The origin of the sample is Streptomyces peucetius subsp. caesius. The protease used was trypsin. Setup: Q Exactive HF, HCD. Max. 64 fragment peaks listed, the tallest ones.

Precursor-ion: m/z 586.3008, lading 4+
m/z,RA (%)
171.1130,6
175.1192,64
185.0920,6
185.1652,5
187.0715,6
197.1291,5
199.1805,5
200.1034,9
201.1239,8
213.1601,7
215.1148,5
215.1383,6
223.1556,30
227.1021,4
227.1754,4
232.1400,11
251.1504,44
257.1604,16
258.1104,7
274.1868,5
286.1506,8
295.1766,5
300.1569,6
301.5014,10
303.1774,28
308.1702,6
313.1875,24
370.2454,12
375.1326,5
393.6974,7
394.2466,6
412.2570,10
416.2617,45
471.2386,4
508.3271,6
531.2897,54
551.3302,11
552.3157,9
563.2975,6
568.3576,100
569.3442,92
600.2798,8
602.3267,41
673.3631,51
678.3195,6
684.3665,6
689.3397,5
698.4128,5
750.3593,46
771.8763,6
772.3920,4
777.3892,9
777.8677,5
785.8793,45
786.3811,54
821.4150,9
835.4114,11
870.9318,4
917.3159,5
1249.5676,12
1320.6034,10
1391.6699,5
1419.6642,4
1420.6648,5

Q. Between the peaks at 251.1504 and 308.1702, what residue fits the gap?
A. The two peaks differ by 57.0198; this matches glycine (G), residue mass 57.0215.

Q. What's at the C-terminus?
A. Arginine [R].

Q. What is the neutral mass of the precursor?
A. 2341.174 Da = 4 × (m/z − 1.00728).

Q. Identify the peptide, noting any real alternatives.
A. HLGYESEAVRIEDAVAADLAGR
Confidence: confident

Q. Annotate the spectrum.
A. 171.1130 [int LG], 175.1192 [y1], 187.0715 [int DA], 215.1148 [y2-NH3], 223.1556 [a2], 232.1400 [y2], 251.1504 [b2], 258.1104 [int AAD], 286.1506 [y3-NH3], 300.1569 [int EAV], 303.1774 [y3], 308.1702 [b3], 313.1875 [int AVAA], 416.2617 [y4], 471.2386 [b4], 531.2897 [y5], 600.2798 [b5], 602.3267 [y6], 673.3631 [y7], 750.3593 [b13++], 785.8793 [b14++], 786.3811 [b14++ isotope], 835.4114 [b15++], 870.9318 [b16++]

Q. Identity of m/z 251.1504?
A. m/z 251.1504 corresponds to b2, i.e. the first 2 residues (HL), charge 1+.

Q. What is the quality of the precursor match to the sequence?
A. The m/z calculates to 586.2988, so the error is +3.4 ppm.